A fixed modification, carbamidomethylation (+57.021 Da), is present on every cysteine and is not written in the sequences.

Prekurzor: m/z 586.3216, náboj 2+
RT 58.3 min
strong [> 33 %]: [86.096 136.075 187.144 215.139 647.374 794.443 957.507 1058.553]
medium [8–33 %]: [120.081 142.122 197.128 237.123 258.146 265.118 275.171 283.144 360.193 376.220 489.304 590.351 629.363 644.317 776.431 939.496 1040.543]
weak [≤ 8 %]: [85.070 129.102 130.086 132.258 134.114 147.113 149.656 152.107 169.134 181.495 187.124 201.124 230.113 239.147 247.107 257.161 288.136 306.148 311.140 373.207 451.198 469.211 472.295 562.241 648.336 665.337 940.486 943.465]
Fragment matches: 147.113 is y1 +K, 275.171 is y2 +Q, 376.220 is y3 +T, 489.304 is y4 +L, 590.351 is y5 +T, 647.374 is y6 +G, 794.443 is y7 +F, 957.507 is y8 +Y, 1058.553 is y9 +T, 215.139 is b2 +IT, 129.102 is y1-18, 130.086 is y1-17, 257.161 is y2-18, 258.146 is y2-17, 629.363 is y6-18, 776.431 is y7-18, 939.496 is y8-18, 940.486 is y8-17, 1040.543 is y9-18, 197.128 is b2-18, 360.193 is b3-18, 665.337 is b6-18, 187.144 is a2, 230.113 is internal-TQ, 237.123 is internal-TY-28, 247.107 is internal-TY-18, 265.118 is internal-TY, 283.144 is internal-YF-28, 288.136 is internal-FGT-18, 306.148 is internal-FGT, 311.140 is internal-YF, 373.207 is internal-GTLT, 469.211 is internal-TYFG, 86.096 is imm L/I, 120.081 is imm F, 136.075 is imm Y
Rank 1: ITYFGTLTQK
Reliability: 0.99
Mods: none
Molecular formula: C55H86N12O16
Calculated monoisotopic mass: 1170.6285 Da
Error: +0.1 ppm
Matched intensity: 90%
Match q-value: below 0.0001
Observed mass: 1170.629 Da

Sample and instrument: The sample material stems from Toxoplasma gondii ME49. Experimental condition: strain: ME49; extract: in-gel tryptic digest. The sample was digested using trypsin. What were the spectra measured on? Orbitrap Eclipse.